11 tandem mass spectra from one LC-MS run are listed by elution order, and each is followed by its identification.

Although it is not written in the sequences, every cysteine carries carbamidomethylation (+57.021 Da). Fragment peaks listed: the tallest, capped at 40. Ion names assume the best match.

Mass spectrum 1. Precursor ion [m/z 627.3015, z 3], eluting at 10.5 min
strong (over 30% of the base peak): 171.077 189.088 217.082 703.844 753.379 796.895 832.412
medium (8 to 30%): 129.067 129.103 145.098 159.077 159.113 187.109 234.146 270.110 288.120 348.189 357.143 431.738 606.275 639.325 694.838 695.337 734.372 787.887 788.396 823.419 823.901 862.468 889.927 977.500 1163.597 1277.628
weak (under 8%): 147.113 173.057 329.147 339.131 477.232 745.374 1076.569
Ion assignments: y1 +K (147.113) | y2 +S (234.146) | y3 +N (348.189) | y4 +E (477.232) | y5 +E (606.275) | y6 +K (734.372) | y7 +K (862.468) | y7^2 (431.738) | y8 +D (977.500) | y9 +V (1076.569) | y10 +S (1163.597) | y11 +N (1277.628) | y11^2 (639.325) | y12^2 +E (703.844) | y13^2 +V (753.379) | y14^2 +S (796.895) | y15^2 +A (832.412) | y16^2 +D (889.927) | b2 +TD (217.082) | b3 +A (288.120) | y1-H2O (129.103) | y12-H2O^2 (694.838) | y12-NH3^2 (695.337) | y14-H2O^2 (787.887) | y15-NH3^2 (823.901) | b3-H2O (270.110) | b4-H2O (357.143) | a2 (189.088) | internal AS (159.077) | internal SV-CO (159.113) | internal SV (187.109) | y14-H2O^2 isotope (788.396)
Candidate peptides:
1) TDASVENSVDKKEENSK 99%
Modified residues: none
Elemental formula: C75H126N22O34
Cleavages seen: 16 of 16
From protein: Moesin/ezrin/radixin homolog 1 (GEV33_008956, A0A8J6LA58)
Residues: 35-51
Organism: Tenebrio molitor

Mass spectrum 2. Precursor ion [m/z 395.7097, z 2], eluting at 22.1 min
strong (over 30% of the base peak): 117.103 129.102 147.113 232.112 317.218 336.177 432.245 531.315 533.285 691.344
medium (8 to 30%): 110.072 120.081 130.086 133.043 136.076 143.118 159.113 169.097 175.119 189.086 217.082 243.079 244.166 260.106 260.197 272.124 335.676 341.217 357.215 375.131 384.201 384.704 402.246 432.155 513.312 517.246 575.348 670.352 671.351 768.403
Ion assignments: y1 +K (147.113) | y2 +I (260.197) | y3 +G (317.218) | y4 +D (432.245) | y5 +V (531.315) | y6 +C (691.344) | b2 +VC (260.106) | y1-H2O (129.102) | y1-NH3 (130.086) | a2 (232.112) | internal VDG (272.124) | internal CVD (375.131) | internal CVDG (432.155) | imm(C(cam)) (133.043)
Candidate peptides:
1) VCVDGIK 99%
Modified residues: only the fixed ones
Elemental formula: C33H59N9O11S
Cleavages seen: 6 of 6

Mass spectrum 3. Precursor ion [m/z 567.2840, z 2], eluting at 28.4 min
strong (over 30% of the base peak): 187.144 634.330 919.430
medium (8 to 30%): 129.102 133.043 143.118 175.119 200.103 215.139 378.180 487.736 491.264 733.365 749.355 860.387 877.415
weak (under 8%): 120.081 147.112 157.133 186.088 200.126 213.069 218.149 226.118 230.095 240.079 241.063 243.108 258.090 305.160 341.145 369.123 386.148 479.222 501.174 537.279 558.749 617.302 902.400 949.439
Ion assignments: y1 +K (147.112) | y2 +A (218.149) | y3 +C (378.180) | y4 +I (491.264) | y6 +NQ (733.365) | y8 +GE (919.430) | b2 +TL (215.139) | y1-H2O (129.102) | y8-NH3 (902.400) | a2 (187.144) | internal NQ (243.108) | imm(C(cam)) (133.043)
Candidate peptides:
1) TLGENQICAK 99%
Modified residues: only the fixed ones
Elemental formula: C46H80N14O17S
Cleavages seen: 6 of 9
From protein: Peptidase S1 domain-containing protein (GEV33_012543, A0A8J6L3E9)
Residues: 493-502
Organism: Tenebrio molitor
Apparently also in the isolation window: CPQDPSQFR (2+), giving y1 (175.119) | b2 (258.090) | b3 (386.148) | b4 (501.174) | y4 (537.279) | y5 (634.330) | y6 (749.355) | y7 (877.415)

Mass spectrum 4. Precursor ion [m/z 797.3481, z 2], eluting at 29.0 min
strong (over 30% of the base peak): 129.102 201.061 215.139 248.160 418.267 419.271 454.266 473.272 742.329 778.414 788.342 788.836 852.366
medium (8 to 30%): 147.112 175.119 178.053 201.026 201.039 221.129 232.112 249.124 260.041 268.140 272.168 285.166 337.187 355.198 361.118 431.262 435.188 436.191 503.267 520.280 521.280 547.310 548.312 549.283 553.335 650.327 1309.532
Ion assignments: y1 +R (175.119) | y6 (852.366) | y11 (1309.532) | b2 +QR (285.166) | b7 (742.329) | b2-NH3 (268.140) | p-H2O^2 (788.342) | p-NH3^2 (788.836) | internal GMGD (361.118)
Candidate peptides:
1) QRPGMGDPEQCYR 90%
Modified residues: only the fixed ones
Elemental formula: C64H100N22O22S2
Cleavages seen: 3 of 12
From protein: receptor protein serine/threonine kinase (GEV33_011131, A0A8J6L5D4)
Residues: 1600-1612
Organism: Tenebrio molitor

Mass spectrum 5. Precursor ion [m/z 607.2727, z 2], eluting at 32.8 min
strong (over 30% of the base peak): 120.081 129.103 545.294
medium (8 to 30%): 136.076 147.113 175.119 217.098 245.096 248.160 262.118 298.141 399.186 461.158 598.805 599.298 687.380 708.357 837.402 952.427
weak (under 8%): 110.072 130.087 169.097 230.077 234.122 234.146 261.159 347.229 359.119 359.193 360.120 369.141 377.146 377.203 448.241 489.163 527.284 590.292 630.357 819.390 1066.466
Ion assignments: y1 +K (147.113) | y2 +T (248.160) | y3 +E (377.203) | y4 +A (448.241) | y5 +P (545.294) | y6 +Y (708.357) | y7 +E (837.402) | y8 +D (952.427) | y9 +N (1066.466) | b2 +FN (262.118) | b3 +D (377.146) | y1-H2O (129.103) | y1-NH3 (130.087) | y3-H2O (359.193) | y5-H2O (527.284) | y7-H2O (819.390) | b3-NH3 (360.120) | b4-NH3 (489.163) | a2 (234.122) | internal PA (169.097) | internal ND (230.077) | internal PAE (298.141) | internal NDE (359.119) | internal PAET (399.186) | imm(F) (120.081) | imm(Y) (136.076)
Candidate peptides:
1) FNDEYPAETK 99%
Modified residues: none
Elemental formula: C54H76N12O20
Cleavages seen: 9 of 9
From protein: Moesin/ezrin/radixin homolog 1 (GEV33_008956, A0A8J6LA58)
Residues: 143-152
Organism: Tenebrio molitor

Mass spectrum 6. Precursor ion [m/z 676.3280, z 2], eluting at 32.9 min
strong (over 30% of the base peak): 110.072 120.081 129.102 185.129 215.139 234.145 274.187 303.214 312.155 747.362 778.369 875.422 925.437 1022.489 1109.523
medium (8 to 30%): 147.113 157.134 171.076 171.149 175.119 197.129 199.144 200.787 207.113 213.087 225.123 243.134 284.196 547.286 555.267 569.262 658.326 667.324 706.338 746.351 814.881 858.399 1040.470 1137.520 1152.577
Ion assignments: y1 +K (147.113) | y2 +R (303.214) | y4 +ED (547.286) | y6 +AE (747.362) | y7 +Q (875.422) | y8 +F (1022.489) | y9 +S (1109.523) | y9^2 (555.267) | b2 +EL (243.134) | y1-H2O (129.102) | y7-NH3 (858.399) | b2-H2O (225.123) | b3-H2O (312.155) | b6-H2O (658.326) | a2 (215.139) | p-H2O^2 (667.324) | imm(F) (120.081)
Candidate peptides:
1) ELSFQAEEDRK 99%
Modified residues: none
Elemental formula: C57H90N16O22
Cleavages seen: 7 of 10
From protein: Myosin heavy chain, muscle (GEV33_005107, A0A8J6HQ90)
Residues: 2251-2261
Organism: Tenebrio molitor

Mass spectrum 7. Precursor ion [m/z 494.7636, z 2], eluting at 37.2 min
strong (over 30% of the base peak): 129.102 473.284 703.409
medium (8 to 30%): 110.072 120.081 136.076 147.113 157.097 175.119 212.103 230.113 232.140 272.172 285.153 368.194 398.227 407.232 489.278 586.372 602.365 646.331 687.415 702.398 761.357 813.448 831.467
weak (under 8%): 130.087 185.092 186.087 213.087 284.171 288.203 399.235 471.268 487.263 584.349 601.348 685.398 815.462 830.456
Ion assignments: y1 +R (175.119) | y2 +G (232.140) | y5 +WLD (646.331) | y6 +D (761.357)
Candidate peptides:
1) KVDWLDGR 90%
Modified residues: none
Elemental formula: C44H69N13O13
Cleavages seen: 4 of 7
From protein: Cysteine protease (GEV33_002645, A0A8J6LP80)
Residues: 42-49
Organism: Tenebrio molitor

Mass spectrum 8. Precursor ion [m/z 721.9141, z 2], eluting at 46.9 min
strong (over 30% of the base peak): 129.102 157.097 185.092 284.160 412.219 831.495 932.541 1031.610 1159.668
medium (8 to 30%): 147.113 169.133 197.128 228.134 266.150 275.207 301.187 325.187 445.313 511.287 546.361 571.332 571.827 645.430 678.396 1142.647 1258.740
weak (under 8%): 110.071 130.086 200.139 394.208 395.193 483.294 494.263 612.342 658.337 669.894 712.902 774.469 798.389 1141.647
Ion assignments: y1 +K (147.113) | y2 +K (275.207) | y4 +GL (445.313) | y5 +T (546.361) | y6 +V (645.430) | y7 +E (774.469) | y8 +G (831.495) | y9 +T (932.541) | y10 +V (1031.610) | y11 +Q (1159.668) | y12 +V (1258.740) | y13^2 +P (678.396) | b2 +SP (185.092) | b3 +V (284.160) | b4 +Q (412.219) | b5 +V (511.287) | y1-H2O (129.102) | y1-NH3 (130.086) | y11-NH3 (1142.647) | y11-H2O^2 (571.332) | y11-NH3^2 (571.827) | b3-H2O (266.150) | b4-H2O (394.208) | b4-NH3 (395.193) | b5-NH3 (494.263) | a2 (157.097) | a5 (483.294) | p-H2O^2 (712.902) | internal PV-CO (169.133) | internal PV (197.128) | internal VQ-CO (200.139) | internal VQ (228.134) | internal PVQ (325.187)
Candidate peptides:
1) SPVQVTGEVTGLKK 99%
Modified residues: none
Elemental formula: C63H111N17O21
Cleavages seen: 12 of 13
From protein: Superoxide dismutase [Cu-Zn] (A0A076G467)
Residues: 26-39
Organism: Tenebrio molitor

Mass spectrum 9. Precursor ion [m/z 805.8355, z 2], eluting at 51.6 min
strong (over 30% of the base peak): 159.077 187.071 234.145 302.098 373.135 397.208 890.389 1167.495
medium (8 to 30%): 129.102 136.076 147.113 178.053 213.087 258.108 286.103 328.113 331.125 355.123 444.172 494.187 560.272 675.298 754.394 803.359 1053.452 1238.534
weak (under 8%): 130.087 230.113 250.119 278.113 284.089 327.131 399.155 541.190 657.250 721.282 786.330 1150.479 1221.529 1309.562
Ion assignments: y1 +K (147.113) | y2 +S (234.145) | y3 +Y (397.208) | y4 +Y (560.272) | y5 +D (675.298) | y6 +Q (803.359) | y7 +S (890.389) | y8 +Y (1053.452) | y9 +N (1167.495) | y10 +A (1238.534) | y11 +A (1309.562) | b2 +DA (187.071) | b3 +D (302.098) | b4 +A (373.135) | b5 +A (444.172) | b7 +NY (721.282) | y1-H2O (129.102) | y1-NH3 (130.087) | y6-NH3 (786.330) | y9-NH3 (1150.479) | b3-H2O (284.089) | b4-H2O (355.123) | b6-NH3 (541.190) | a2 (159.077) | internal NY-CO (250.119) | internal ADA (258.108) | internal NY (278.113) | internal SQD (331.125) | internal YSQD (494.187) | imm(Y) (136.076)
Candidate peptides:
1) DADAANYSQDYYSK 99%
Modified residues: none
Elemental formula: C69H95N17O28
Cleavages seen: 12 of 13

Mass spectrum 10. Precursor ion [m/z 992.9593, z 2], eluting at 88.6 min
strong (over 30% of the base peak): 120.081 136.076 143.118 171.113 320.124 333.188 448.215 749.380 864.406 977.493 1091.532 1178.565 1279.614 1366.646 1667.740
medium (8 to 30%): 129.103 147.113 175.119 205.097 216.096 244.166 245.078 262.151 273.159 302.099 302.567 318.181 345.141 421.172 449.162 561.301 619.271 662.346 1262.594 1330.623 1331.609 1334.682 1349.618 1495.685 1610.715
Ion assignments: y1 +R (175.119) | y2 +S (262.151) | y3 +A (333.188) | y4 +D (448.215) | y5 +L (561.301) | y6 +T (662.346) | y7 +S (749.380) | y8 +D (864.406) | y9 +L (977.493) | y10 +N (1091.532) | y11 +S (1178.565) | y12 +T (1279.614) | y13 +S (1366.646) | y14 +E (1495.685) | y15 +D (1610.715) | y16 +G (1667.740) | b2 +AV (171.113) | b3 +F (318.181) | b6 +GDE (619.271) | y12-NH3 (1262.594) | y13-NH3 (1349.618) | a2 (143.118) | internal FG (205.097) | internal DE (245.078) | internal GDE (302.099) | internal FGD (320.124) | imm(F) (120.081)
Candidate peptides:
1) AVFGDESTSNLDSTLDASR 99%
Modified residues: none
Elemental formula: C81H129N23O35
Cleavages seen: 17 of 18
From protein: Uncharacterized protein (GEV33_008585, A0A8J6LHY3)
Residues: 772-790
Organism: Tenebrio molitor

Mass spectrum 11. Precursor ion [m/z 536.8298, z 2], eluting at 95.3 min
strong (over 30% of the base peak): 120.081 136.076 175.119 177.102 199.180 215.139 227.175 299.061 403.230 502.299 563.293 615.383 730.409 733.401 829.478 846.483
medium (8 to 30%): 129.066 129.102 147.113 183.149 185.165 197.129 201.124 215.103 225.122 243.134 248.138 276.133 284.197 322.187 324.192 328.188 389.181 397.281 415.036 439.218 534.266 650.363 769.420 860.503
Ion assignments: y1 +R (175.119) | y5 (563.293) | y7 +GI (733.401) | y8 +L (846.483) | b2 +LI (227.175) | b4 +LG (397.281) | a2 (199.180) | internal ILG (284.197) | internal PAYG (389.181) | imm(Y) (136.076)
Candidate peptides:
1) LILGIPAYGR 99%
Modified residues: none
Elemental formula: C51H85N13O12
Cleavages seen: 5 of 9
From protein: GH18 domain-containing protein (GEV33_010561, A0A8J6HD61)
Residues: 285-294
Organism: Tenebrio molitor

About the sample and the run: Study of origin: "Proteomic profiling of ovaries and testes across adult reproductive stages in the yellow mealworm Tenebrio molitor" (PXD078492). The analysed material came from Tenebrio molitor. The sample: material: ovary; time: 1 days post-eclosion. Digestion enzyme: trypsin. Acquisition: HCD on Q Exactive HF.